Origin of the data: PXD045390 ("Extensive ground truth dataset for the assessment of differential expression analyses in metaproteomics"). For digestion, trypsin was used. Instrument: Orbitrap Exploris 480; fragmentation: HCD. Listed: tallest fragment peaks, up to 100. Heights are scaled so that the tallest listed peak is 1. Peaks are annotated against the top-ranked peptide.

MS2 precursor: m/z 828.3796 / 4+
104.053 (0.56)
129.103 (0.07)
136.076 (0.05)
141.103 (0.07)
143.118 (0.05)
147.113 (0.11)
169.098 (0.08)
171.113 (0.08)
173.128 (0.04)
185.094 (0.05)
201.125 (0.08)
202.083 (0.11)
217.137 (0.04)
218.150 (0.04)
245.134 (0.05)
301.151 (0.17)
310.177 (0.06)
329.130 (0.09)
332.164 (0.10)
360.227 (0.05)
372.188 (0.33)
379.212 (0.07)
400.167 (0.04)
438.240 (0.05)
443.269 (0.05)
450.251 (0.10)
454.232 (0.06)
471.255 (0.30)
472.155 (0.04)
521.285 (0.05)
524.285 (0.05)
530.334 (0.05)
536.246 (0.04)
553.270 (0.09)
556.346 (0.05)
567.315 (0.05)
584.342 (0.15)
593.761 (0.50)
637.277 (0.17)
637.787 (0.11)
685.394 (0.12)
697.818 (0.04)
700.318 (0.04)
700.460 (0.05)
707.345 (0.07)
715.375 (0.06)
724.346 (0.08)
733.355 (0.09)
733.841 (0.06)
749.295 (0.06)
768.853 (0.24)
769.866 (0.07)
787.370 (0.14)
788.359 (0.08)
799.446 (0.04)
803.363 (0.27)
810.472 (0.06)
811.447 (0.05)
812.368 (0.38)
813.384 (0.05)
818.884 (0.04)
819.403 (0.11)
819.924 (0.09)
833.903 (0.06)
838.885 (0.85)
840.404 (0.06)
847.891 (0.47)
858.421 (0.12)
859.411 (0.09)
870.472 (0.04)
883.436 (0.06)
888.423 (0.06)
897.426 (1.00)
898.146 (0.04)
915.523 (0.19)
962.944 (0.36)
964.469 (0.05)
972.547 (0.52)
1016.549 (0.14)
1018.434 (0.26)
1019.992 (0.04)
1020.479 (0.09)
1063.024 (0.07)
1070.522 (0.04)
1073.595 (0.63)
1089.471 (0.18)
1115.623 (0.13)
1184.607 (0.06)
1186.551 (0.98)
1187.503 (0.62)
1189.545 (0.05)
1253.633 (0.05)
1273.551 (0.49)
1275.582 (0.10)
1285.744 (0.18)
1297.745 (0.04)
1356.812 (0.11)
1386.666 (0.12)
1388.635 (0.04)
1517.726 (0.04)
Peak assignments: 147.11 = y(1) +K; 310.18 = y(2) +Y; 438.24 = y(3) +Q; 553.27 = y(4) +D; 700.32 = y(5) +F; 787.37 = y(6) +S; 1018.43 = y(8) +C[Carbamidomethyl]A; 1089.47 = y(9) +A; 593.76 = y(10)^2 +P; 1273.55 = y(11) +S; 637.28 = y(11)^2; 171.11 = b(2) +AV; 379.21 = b(4) +AH; 450.25 = b(5) +A; 521.29 = b(6) +A; 707.35 = b(8) +AD; 697.82 = b(14)^2; 768.85 = b(16)^2 +AA; 812.37 = b(17)^2 +S; 847.89 = b(18)^2 +A; 897.43 = b(19)^2 +V; 962.94 = b(20)^2 +M; 1063.02 = b(22)^2 +LS; 129.10 = y(1)-H2O; 536.25 = y(4)-NH3; 840.40 = y(7)-H2O; 724.35 = b(15)-H2O^2; 803.36 = b(17)-H2O^2; 838.89 = b(18)-H2O^2; 888.42 = b(19)-H2O^2; 143.12 = a(2); 141.10 = internal PA-CO; 169.10 = internal PA; 173.13 = internal LS-CO; 185.09 = internal SP; 201.13 = internal LS; 217.14 = internal ML-CO; 245.13 = internal ML; 329.13 = internal PAC[Carbamidomethyl]; 332.16 = internal MLS; 400.17 = internal PAC[Carbamidomethyl]A; 104.05 = M immonium; 136.08 = Y immonium
Candidate: AVAHAAADAERDESAASAVMLSPAC[Carbamidomethyl]ASFDQYK (prob. 99%)
Modifications: carbamidomethylation on C25; Elemental formula: C139H216N40O50S2; Error: -4.1 ppm; Bond coverage: 21 of 31; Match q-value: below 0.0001; Observed mass: 3309.489 Da; Stretches of unproven order: A1-V2, A3-H4, A7-D8, A9-S14, C25-A26
Probably mixed in: SNVAVITGGASGIGLAAAK/2 at m/z 828.97, with 202.08 = b(2); 218.15 = y(2); 301.15 = b(3); 360.23 = y(4); 372.19 = b(4); 471.26 = b(5); 530.33 = y(6); 584.34 = b(6); 685.39 = b(7); 870.47 = b(10); 915.52 = y(11); 972.55 = y(12); 1073.60 = y(13); 1285.74 = y(15)